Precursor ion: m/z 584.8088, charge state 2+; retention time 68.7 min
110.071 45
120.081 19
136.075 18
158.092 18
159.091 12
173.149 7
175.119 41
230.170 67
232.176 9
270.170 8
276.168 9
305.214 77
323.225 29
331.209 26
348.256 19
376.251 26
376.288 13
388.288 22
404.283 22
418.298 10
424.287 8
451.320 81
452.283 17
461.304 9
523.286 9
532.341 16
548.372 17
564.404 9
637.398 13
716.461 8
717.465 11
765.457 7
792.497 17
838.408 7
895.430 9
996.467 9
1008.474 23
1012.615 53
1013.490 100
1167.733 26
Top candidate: (tmtpro)-MSWEGVR, 0.90
PTMs: a TMTpro tag on the N-terminus; Formula: C45[13C]7H82N12[15N]2O14S; Monoisotopic mass: 1167.6031 Da; Error: -0.1 ppm; Bond coverage: 4 of 6; Source protein: Histidine--tRNA ligase, mitochondrial (Hars2, Q99KK9); Taxon: Mus musculus; Observed mass: 1167.603 Da; Stretches of unproven order: M1-S2, W3-E4
Fragment annotation: y1 (175.12), y3 (331.21), b2 (523.29), b4 (838.41), b5 (895.43), y1-NH3 (158.09), imm(W) (159.09), tag ion (305.21)

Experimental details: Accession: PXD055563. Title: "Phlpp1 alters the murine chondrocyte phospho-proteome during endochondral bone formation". The material is from Mus musculus. Sample conditions: material: chondrocytes; extract: total protein (unenriched); fraction: 06. The sample was digested using trypsin. What were the spectra measured on? Orbitrap Fusion Lumos.